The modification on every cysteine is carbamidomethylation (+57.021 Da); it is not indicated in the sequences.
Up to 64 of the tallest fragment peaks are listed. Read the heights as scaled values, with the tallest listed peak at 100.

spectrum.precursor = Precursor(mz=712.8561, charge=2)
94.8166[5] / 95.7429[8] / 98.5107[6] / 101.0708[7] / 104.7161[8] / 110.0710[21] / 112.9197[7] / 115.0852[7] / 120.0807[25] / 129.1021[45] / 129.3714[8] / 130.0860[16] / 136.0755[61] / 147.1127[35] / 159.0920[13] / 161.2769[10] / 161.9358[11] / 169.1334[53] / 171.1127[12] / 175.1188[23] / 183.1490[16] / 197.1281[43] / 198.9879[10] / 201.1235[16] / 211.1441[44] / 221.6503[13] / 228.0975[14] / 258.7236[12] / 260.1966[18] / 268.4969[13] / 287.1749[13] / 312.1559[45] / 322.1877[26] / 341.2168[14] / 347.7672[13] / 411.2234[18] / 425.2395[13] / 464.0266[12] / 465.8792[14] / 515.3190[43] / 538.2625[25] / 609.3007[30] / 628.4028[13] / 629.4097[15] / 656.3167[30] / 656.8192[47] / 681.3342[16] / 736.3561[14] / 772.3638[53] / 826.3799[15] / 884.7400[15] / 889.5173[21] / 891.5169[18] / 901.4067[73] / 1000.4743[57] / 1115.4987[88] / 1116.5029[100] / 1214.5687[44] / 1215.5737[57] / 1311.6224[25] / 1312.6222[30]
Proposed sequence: IPVDVEYASEFR 99%
Modifications: none | Molecular formula: C65H97N15O21 | Precursor mass error: -0.5 ppm | Cleavages seen: 10 of 11 | Protein match: Glutamine--fructose-6-phosphate aminotransferase [isomerizing] (glmS, A0A1P8JKJ2) | Protein positions: 327-338 | Protein's organism: Prevotella intermedia
Fragment ions: 120.08 [immonium F] | 136.08 [immonium Y] | 169.13 [internal PV-28] | 175.12 [y1] | 183.15 [a2] | 197.13 [internal PV] | 211.14 [b2] | 312.16 [internal PVD] | 322.19 [y2] | 411.22 [internal PVDV] | 425.24 [b4] | 538.26 [y4] | 609.30 [y5] | 656.32 [y11^2] | 656.82 [y11^2 iso1] | 772.36 [y6] | 901.41 [y7] | 1000.47 [y8] | 1115.50 [y9] | 1116.50 [y9 iso1] | 1214.57 [y10] | 1215.57 [y10 iso1] | 1311.62 [y11] | 1312.62 [y11 iso1]

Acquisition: Derived from Prevotella intermedia ATCC 25611 = DSM 20706. Sample conditions: strain: ATCC 25611. Enzyme: trypsin. Source instrument: Orbitrap Fusion Lumos.